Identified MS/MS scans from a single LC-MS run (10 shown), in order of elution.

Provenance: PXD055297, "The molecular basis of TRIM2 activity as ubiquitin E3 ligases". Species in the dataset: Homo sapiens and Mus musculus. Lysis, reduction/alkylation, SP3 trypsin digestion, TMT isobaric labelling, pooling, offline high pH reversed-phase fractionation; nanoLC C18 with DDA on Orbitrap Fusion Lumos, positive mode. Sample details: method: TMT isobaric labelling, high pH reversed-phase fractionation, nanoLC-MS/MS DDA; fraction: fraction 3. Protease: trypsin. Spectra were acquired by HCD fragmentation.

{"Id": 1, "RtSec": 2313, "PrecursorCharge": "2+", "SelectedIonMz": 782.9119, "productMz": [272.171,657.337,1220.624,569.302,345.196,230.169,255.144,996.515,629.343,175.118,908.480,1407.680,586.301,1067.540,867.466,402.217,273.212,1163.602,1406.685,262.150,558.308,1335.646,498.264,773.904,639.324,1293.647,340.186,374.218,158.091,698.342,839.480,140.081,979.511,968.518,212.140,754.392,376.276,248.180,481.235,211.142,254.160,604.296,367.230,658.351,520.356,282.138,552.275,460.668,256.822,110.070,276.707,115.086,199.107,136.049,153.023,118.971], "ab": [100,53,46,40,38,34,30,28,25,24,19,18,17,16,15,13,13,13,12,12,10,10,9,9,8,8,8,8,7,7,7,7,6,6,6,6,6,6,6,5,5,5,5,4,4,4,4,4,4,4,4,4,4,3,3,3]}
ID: [+229.1629]-DGPSAPLEAPEPR (0.99)
Modified residues: a TMT 6/10/11-plex tag on the N-terminus
Chemical formula: C65[13C]4H110N17[15N]O23
Error: -0.2 ppm
Bond coverage: 10 of 12
Precursor neutral mass: 1563.809 Da
Fragment annotation: y1-NH3 158.091, y1 175.118, int(PL) 211.142, whole tag 230.169, y2-H2O 254.160, y2-NH3 255.144, y2 272.171, int(PLE) 340.186, b1 345.196, a2 374.218, b2 402.217, y4-NH3 481.235, y4 498.264, y5-NH3 552.275, a4 558.308, y5 569.302, b4 586.301, a5 629.343, b5-H2O 639.324, b5 657.337, y6 698.342, b6 754.392, precursor-H2O^2+ 773.904, a7 839.480, b7 867.466, y8 908.480, a8 968.518, y9 979.511, b8 996.515, y11 1163.602, y12 1220.624, b11 1293.647

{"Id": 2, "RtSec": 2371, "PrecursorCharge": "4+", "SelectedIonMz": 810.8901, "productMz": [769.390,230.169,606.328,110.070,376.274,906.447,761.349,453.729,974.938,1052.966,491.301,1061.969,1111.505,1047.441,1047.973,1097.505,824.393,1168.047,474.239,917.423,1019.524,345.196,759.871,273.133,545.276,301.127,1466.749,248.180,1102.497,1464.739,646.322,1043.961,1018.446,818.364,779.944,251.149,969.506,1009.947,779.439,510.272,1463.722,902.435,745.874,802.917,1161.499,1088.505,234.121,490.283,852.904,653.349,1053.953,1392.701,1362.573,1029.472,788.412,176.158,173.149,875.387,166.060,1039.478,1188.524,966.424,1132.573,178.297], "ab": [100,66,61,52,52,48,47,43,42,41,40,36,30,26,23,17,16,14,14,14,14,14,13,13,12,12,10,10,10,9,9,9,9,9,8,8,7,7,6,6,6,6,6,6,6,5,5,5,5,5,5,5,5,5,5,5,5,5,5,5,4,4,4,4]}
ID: [+229.1629]-DEATDGGGDNK[+229.1629]EGEDSSVIHYDDK[+229.1629] (0.99)
Modified residues: a TMT 6/10/11-plex tag on the N-terminus, a TMT 6/10/11-plex tag on K11 and a TMT 6/10/11-plex tag on K24
Chemical formula: C126[13C]12H213N32[15N]3O54
Error: +0.1 ppm
Bond coverage: 21 of 23
Precursor neutral mass: 3239.531 Da
Fragment annotation: imm. H 110.070, whole tag 230.169, int(IH) 251.149, int(HY-CO) 273.133, int(HY) 301.127, b1 345.196, y1 376.274, y5^2+ 453.729, b2 474.239, y2 491.301, y6^2+ 510.272, b3 545.276, y3 606.328, b4 646.322, b11^2+ 759.871, b5 761.349, y4 769.390, b6 818.364, b12^2+ 824.393, b13^2+ 852.904, b7 875.387, y5 906.447, b14^2+ 917.423, b15-NH3^2+ 966.424, b15^2+ 974.938, b16-NH3^2+ 1009.947, b16^2+ 1018.446, y6 1019.524, b9 1047.441, b17-H2O^2+ 1052.966, b17^2+ 1061.969, b18-H2O^2+ 1102.497, b18^2+ 1111.505, b19^2+ 1168.047

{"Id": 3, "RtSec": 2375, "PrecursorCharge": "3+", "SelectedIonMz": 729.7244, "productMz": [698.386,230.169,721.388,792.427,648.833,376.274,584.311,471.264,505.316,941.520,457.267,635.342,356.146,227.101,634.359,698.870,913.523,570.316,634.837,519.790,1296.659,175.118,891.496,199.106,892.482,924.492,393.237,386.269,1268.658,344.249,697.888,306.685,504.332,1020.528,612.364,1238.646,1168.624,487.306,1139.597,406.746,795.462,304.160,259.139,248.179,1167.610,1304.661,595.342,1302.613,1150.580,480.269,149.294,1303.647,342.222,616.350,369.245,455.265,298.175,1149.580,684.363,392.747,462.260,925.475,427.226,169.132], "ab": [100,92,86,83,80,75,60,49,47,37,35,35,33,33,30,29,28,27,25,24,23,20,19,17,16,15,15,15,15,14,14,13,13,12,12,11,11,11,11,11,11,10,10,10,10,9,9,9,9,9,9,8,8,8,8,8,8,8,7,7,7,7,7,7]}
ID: [+229.1629]-RPEVTEPEEVASEEK[+229.1629] (0.99)
Modified residues: a TMT 6/10/11-plex tag on the N-terminus and a TMT 6/10/11-plex tag on K15
Chemical formula: C88[13C]8H157N21[15N]2O34
Error: +1.9 ppm
Bond coverage: 12 of 14
Taxon: Mus musculus
Precursor neutral mass: 2186.151 Da
Fragment annotation: int(PE-CO) 199.106, int(PE) 227.101, whole tag 230.169, b3-NH3^2+ 298.175, b3^2+ 306.685, int(EPE) 356.146, y1 376.274, b1 386.269, b5^2+ 406.746, b6-H2O^2+ 462.260, b6^2+ 471.264, y2-H2O 487.306, y2 505.316, b7^2+ 519.790, b8^2+ 584.311, b3-NH3 595.342, b3 612.364, y3-H2O 616.350, y3 634.359, b9^2+ 648.833, y4 721.388, y5 792.427, y6 891.496, a6 913.523, b6-NH3 924.492, b6 941.520, y7 1020.528, y8 1149.580, b8-NH3 1150.580, b8 1167.610, a9 1268.658, b9 1296.659

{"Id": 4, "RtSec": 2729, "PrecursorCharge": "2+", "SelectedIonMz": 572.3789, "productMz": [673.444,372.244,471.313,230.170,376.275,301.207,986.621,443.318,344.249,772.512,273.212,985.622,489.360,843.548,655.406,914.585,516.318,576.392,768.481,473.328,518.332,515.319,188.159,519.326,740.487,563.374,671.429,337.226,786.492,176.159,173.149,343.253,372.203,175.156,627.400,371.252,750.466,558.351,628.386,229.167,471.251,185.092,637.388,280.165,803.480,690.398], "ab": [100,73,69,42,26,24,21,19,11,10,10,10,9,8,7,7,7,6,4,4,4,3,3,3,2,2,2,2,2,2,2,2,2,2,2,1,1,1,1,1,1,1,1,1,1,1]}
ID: [+229.1629]-AAVPSIK[+229.1629] (0.99)
Modified residues: a TMT 6/10/11-plex tag on the N-terminus and a TMT 6/10/11-plex tag on K7
Chemical formula: C47[13C]8H96N10[15N]2O13
Error: +0.3 ppm
Bond coverage: 6 of 6
Precursor neutral mass: 1142.743 Da
Fragment annotation: int(PS) 185.092, whole tag 230.170, a1 273.212, b1 301.207, y4^2+ 337.226, a2 344.249, b2 372.244, y1 376.275, a3 443.318, b3 471.313, y2 489.360, precursor-H2O^2+ 563.374, y3 576.392, b5-H2O 637.388, y4 673.444, a6 740.487, b6-H2O 750.466, b6 768.481, y5 772.512, y6 843.548

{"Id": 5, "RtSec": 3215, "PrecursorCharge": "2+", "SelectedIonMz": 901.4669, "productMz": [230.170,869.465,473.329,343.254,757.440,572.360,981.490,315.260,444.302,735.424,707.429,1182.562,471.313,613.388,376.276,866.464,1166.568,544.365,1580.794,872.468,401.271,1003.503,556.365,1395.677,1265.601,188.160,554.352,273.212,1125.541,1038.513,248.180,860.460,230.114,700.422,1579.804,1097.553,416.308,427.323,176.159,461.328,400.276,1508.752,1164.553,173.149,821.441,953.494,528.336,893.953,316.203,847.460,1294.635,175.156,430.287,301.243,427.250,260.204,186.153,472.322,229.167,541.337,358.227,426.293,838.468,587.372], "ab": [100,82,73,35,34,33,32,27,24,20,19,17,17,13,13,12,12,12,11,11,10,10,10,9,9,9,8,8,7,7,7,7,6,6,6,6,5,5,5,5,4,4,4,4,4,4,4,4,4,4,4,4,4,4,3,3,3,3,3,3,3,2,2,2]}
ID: [+229.1629]-LTQYMDGSGM[+15.9949]PK[+229.1629] (0.99)
Modified residues: a TMT 6/10/11-plex tag on the N-terminus, oxidation on M10 and a TMT 6/10/11-plex tag on K12
Chemical formula: C72[13C]8H130N16[15N]2O24S2
Error: +2.0 ppm
Bond coverage: 11 of 11
Precursor neutral mass: 1800.919 Da
Fragment annotation: int(TQ) 230.114, whole tag 230.170, a1 315.260, b1 343.254, y1 376.276, a2 416.308, b2-H2O 426.293, b2 444.302, y2 473.329, a3 544.365, b3-H2O 554.352, y3-CH4SO 556.365, b3 572.360, y4-CH4SO 613.388, y5-CH4SO 700.422, a4 707.429, b4 735.424, y6-CH4SO 757.440, y6 821.441, a5 838.468, b5 866.464, precursor-CH4SO^2+ 869.465, y7-CH4SO 872.468, a6 953.494, b6 981.490, y8-CH4SO 1003.503, b7 1038.513, a8 1097.553, b8 1125.541, b9-H2O 1164.553, y9-CH4SO 1166.568, b9 1182.562, b10-CH4SO 1265.601, y10-CH4SO 1294.635, y11-CH4SO 1395.677

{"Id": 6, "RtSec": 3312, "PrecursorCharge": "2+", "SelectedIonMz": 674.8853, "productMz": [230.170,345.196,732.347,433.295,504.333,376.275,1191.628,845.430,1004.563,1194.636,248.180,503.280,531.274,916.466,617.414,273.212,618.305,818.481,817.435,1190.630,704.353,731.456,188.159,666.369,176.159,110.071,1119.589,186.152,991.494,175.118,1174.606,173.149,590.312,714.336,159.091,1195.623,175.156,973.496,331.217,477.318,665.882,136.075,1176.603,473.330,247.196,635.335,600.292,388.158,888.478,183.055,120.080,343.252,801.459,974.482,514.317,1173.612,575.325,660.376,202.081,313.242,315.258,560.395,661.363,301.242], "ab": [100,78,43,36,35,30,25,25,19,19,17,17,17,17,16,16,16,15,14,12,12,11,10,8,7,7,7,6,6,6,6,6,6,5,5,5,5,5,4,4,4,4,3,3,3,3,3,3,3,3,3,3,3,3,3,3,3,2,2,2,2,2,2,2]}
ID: [+229.1629]-DWSNLAGK[+229.1629] (0.99)
Modified residues: a TMT 6/10/11-plex tag on the N-terminus and a TMT 6/10/11-plex tag on K8
Chemical formula: C55[13C]8H99N13[15N]2O17
Error: +0.6 ppm
Bond coverage: 7 of 7
Precursor neutral mass: 1347.756 Da
Fragment annotation: imm. W 159.091, int(SN) 202.081, whole tag 230.170, b1 345.196, y1 376.275, int(WSN) 388.158, y2 433.295, a2 503.280, y3 504.333, b2 531.274, a3 590.312, b3-H2O 600.292, y4 617.414, b3 618.305, precursor-H2O^2+ 665.882, precursor-NH3^2+ 666.369, a4 704.353, b4-H2O 714.336, y5 731.456, b4 732.347, y6-NH3 801.459, a5 817.435, y6 818.481, b5 845.430, a6 888.478, b6 916.466, b7 973.496, y7 1004.563

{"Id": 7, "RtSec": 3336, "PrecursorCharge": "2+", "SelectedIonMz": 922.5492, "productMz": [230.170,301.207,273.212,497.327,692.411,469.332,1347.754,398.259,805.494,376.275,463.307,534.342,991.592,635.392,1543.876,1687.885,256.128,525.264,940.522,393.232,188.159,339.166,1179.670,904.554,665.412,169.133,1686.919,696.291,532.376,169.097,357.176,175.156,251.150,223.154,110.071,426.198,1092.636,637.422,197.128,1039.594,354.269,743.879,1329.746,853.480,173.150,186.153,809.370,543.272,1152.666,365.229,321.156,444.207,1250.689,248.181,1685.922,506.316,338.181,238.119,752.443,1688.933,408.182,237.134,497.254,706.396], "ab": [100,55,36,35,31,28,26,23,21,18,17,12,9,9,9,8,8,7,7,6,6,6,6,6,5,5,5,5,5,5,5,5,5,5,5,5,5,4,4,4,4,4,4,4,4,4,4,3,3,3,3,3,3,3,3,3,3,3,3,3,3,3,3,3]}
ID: [+229.1629]-APVPASTSVLGTASK[+229.1629] (0.99)
Modified residues: a TMT 6/10/11-plex tag on the N-terminus and a TMT 6/10/11-plex tag on K15
Chemical formula: C76[13C]8H144N18[15N]2O25
Error: +1.0 ppm
Bond coverage: 14 of 14
Taxon: Mus musculus
Precursor neutral mass: 1843.084 Da
Fragment annotation: int(PA) 169.097, int(PV-CO) 169.133, int(PV) 197.128, whole tag 230.170, int(PAS-H2O) 238.119, int(PAS) 256.128, a1 273.212, b1 301.207, int(PAST) 357.176, y1 376.275, b2 398.259, int(PASTS) 444.207, y2 463.307, a3 469.332, b3 497.327, y3 534.342, int(PASTSV) 543.272, y4 635.392, a5 637.422, b5 665.412, y5 692.411, b6 752.443, y6 805.494, b7 853.480, y7 904.554, b8 940.522, y8 991.592, b9 1039.594, y9 1092.636, b10 1152.666, y10 1179.670, y11 1250.689, y12-H2O 1329.746, y12 1347.754, y14 1543.876

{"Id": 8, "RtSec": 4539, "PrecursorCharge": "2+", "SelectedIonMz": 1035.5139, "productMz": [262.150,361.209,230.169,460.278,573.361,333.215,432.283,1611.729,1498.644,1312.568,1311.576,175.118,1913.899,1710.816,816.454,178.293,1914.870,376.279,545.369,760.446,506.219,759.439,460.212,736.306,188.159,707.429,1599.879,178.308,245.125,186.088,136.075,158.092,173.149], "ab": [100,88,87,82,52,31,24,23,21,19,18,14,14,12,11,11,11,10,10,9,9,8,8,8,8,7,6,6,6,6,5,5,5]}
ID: [+229.1629]-MVIWGANAYVTEEDSR (0.99)
Modified residues: a TMT 6/10/11-plex tag on the N-terminus
Chemical formula: C88[13C]4H141N22[15N]O29S
Error: +2.0 ppm
Bond coverage: 9 of 15
Taxon: Mus musculus
Precursor neutral mass: 2069.013 Da
Fragment annotation: imm. Y 136.075, y1-NH3 158.092, y1 175.118, int(AN) 186.088, whole tag 230.169, y2-NH3 245.125, y2 262.150, a1 333.215, b1 361.209, a2 432.283, b2 460.278, y4 506.219, a3 545.369, b3 573.361, y6 736.306, b4 759.439, b5 816.454, y12 1311.576, y12 M+1 1312.568

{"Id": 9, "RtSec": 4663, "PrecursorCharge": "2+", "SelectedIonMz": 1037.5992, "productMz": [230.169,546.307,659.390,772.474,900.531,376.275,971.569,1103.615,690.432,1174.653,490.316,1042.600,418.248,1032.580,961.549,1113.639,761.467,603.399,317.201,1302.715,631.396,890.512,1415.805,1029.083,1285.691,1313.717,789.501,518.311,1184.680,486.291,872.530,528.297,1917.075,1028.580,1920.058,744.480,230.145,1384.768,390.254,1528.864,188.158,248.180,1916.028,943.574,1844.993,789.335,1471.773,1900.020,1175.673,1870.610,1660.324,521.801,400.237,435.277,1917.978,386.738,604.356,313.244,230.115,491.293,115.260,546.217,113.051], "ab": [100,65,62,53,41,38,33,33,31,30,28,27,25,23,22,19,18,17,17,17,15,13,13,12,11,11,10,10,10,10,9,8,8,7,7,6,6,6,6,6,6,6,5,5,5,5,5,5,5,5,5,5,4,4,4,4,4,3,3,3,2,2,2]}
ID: [+229.1629]-STQLLQAAAAEASLNK[+229.1629] (0.99)
Modified residues: a TMT 6/10/11-plex tag on the N-terminus and a TMT 6/10/11-plex tag on K16
Chemical formula: C84[13C]8H158N22[15N]2O29
Error: +0.1 ppm
Bond coverage: 15 of 15
Precursor neutral mass: 2073.184 Da
Fragment annotation: int(TQ) 230.115, whole tag 230.169, b1 317.201, y1 376.275, a2 390.254, b2-H2O 400.237, b2 418.248, y2 490.316, a3 518.311, b3-H2O 528.297, b3 546.307, y3 603.399, a4 631.396, b4 659.390, y4 690.432, a5 744.480, y5 761.467, b5 772.474, y6 890.512, b6 900.531, a7 943.574, y7 961.549, b7 971.569, precursor-H2O^2+ 1028.580, precursor-NH3^2+ 1029.083, y8 1032.580, b8 1042.600, y9 1103.615, b9 1113.639, y10 1174.653, b10 1184.680, y11-NH3 1285.691, y11 1302.715, b11 1313.717, b12 1384.768, y12 1415.805

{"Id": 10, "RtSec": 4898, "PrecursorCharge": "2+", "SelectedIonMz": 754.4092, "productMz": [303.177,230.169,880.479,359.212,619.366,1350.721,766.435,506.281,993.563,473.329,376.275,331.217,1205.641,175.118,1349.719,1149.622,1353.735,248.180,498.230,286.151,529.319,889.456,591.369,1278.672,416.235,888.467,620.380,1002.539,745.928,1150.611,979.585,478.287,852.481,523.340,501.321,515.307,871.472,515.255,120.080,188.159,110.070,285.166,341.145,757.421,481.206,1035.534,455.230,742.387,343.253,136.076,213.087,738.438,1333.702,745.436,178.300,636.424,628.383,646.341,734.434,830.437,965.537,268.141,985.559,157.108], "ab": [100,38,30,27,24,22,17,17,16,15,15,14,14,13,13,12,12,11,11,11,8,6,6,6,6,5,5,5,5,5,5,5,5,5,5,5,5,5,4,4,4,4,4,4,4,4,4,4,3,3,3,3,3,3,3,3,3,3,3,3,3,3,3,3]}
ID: [+229.1629]-EFLFNLPDQR (0.99)
Modified residues: a TMT 6/10/11-plex tag on the N-terminus
Chemical formula: C67[13C]4H107N16[15N]O19
Error: +0.3 ppm
Bond coverage: 8 of 9
Taxon: Mus musculus
Precursor neutral mass: 1506.804 Da
Fragment annotation: imm. F 120.080, y1-H2O 157.108, y1 175.118, int(PD) 213.087, whole tag 230.169, y2-H2O 285.166, y2-NH3 286.151, y2 303.177, a1 331.217, int(PDQ) 341.145, b1 359.212, a2 478.287, y4-NH3 498.230, b2 506.281, y4 515.255, a3 591.369, b3 619.366, a4 738.438, y6 742.387, b4 766.435, a5 852.481, b5 880.479, y7 889.456, b6 993.563, y8 1002.539, b8 1205.641, b9 1333.702